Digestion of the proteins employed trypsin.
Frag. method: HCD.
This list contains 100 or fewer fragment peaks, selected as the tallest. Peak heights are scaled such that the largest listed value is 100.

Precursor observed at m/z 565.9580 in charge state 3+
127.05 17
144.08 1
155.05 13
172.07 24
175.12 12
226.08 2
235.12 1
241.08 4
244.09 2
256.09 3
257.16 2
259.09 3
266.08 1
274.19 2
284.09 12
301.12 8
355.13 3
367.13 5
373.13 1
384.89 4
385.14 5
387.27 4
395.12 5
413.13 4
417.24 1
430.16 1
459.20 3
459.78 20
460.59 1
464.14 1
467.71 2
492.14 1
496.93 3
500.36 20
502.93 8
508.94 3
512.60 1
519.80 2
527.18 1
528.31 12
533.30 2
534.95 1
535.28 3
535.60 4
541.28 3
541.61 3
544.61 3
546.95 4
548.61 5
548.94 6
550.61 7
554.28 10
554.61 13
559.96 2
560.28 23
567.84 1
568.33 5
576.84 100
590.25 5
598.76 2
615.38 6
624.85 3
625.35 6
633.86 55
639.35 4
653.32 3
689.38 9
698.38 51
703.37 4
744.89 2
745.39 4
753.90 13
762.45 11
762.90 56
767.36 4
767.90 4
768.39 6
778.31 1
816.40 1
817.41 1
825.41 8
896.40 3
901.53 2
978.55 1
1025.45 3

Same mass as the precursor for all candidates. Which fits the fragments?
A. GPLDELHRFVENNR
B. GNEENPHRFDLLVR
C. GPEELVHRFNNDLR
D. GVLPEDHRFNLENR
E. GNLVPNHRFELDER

Pick B, GNEENPHRFDLLVR. Totals of matched b and y ions: 1 for A, 18 for B, 1 for C, 1 for D and 4 for E.

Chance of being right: 0.99
Assigned peaks: 175.12 [y_1], 274.19 [y_2], 387.27 [y_3], 500.36 [y_4], 615.38 [y_5], 762.45 [y_6], 459.78 [y_7++], 528.31 [y_8++], 576.84 [y_9++], 633.86 [y_10++], 698.38 [y_11++], 762.90 [y_12++], 508.94 [y_12+++], 546.95 [y_13+++], 172.07 [b_2], 301.12 [b_3], 430.16 [b_4], 778.31 [b_7], 467.71 [b_8++], 598.76 [b_10++], 257.16 [y_2-NH3], 901.53 [y_7-NH3], 519.80 [y_8-NH3++], 567.84 [y_9-H2O++], 568.33 [y_9-NH3++], 624.85 [y_10-H2O++], 625.35 [y_10-NH3++], 689.38 [y_11-H2O++], 753.90 [y_12-H2O++], 155.05 [b_2-NH3], 284.09 [b_3-NH3], 413.13 [b_4-NH3], 527.18 [b_5-NH3], 459.20 [b_8-NH3++], 590.25 [b_10-NH3++], 144.08 [a_2], 559.96 [precursor-H2O+++], 560.28 [precursor-NH3+++], 226.08 [NE-H2O internal], 235.12 [PH internal], 241.08 [EE-H2O internal], 244.09 [NE internal], 259.09 [EE internal], 355.13 [NEE-H2O internal], 373.13 [NEE internal], 653.32 [PHRFD internal]